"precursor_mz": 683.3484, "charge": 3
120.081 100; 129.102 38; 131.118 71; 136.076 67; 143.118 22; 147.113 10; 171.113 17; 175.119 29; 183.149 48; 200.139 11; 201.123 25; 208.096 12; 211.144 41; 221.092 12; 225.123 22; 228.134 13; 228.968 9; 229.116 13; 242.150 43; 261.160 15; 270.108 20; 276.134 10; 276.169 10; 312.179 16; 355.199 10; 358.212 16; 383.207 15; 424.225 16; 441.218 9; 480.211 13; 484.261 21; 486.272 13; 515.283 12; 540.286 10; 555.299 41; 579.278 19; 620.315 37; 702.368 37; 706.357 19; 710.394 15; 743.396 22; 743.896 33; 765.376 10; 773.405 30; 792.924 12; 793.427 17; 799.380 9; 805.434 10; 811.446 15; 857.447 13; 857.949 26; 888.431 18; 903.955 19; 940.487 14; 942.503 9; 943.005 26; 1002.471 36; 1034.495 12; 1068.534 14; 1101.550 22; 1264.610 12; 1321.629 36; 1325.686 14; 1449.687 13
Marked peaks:
y1: 175.119
y2: 312.179
y4: 484.261
y5: 555.299
y6: 702.368
y7: 773.405
y8: 888.431
y9: 1002.471
y10: 1101.550
y11: 1264.610
y12: 1321.629
y13: 1449.687
y16²⁺: 903.955
b2: 242.150
b2-NH3: 225.123
b6-NH3: 710.394
internal-PL-CO: 183.149
internal-PL: 211.144
internal-GY: 221.092
internal-LF: 261.160
internal-FQ: 276.134
internal-PLF: 358.212
internal-QPLF: 486.272
internal-PLFQGY: 706.357
F immonium: 120.081
Y immonium: 136.076
Best hit: LQPLFQGYVNDAFATAHR
Certainty: 0.99
Modifications: none
Molecular formula: C94H138N26O26
Precursor error: -2.0 ppm
Matched intensity: 53%
Backbone bonds with an ion: 13 of 17
Observed mass: 2047.023 Da

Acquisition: Sample details: organism: Metallosphaera javensis and Candidatus Micrarchaeota ARM-1; material: whole cells; treatment: co-culture with symbiont ARM-1. Enzyme used for proteolysis: trypsin. Note that the data were acquired on Orbitrap Exploris 480 with HCD fragmentation.